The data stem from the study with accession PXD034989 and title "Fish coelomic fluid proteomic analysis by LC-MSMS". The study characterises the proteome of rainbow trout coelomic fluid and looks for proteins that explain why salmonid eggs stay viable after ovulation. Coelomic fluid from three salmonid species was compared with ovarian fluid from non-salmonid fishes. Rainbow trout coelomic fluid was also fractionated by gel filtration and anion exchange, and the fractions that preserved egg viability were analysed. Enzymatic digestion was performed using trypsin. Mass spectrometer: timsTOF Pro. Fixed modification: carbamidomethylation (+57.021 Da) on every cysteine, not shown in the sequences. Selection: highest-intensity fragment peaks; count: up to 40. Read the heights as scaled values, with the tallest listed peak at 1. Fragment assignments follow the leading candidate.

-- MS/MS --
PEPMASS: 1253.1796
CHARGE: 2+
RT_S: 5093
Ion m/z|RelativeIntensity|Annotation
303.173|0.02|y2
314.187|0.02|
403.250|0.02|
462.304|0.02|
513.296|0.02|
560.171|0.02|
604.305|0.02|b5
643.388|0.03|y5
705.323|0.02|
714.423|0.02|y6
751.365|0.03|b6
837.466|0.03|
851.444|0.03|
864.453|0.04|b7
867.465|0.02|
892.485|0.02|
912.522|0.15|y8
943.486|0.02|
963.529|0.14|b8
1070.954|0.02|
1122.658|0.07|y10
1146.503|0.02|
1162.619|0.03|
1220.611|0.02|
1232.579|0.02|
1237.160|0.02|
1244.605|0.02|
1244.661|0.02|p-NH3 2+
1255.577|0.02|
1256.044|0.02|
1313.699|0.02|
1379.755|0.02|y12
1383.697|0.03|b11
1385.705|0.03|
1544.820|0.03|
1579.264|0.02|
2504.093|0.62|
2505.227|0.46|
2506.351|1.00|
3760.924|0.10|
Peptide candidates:
1) LAQQYFLVYQEPIPTAQLVQR, very strong, 99%
PTMs: none; Chemical formula: C117H181N29O32; Monoisotopic mass: 2504.3427 Da; Matched intensity: 18%; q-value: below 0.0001; Measured neutral mass: 2504.345 Da; Order not shown by the fragments: L1-Y5, Q10-E11, P12-I13, P14-T15, Q17-V19, Q20-R21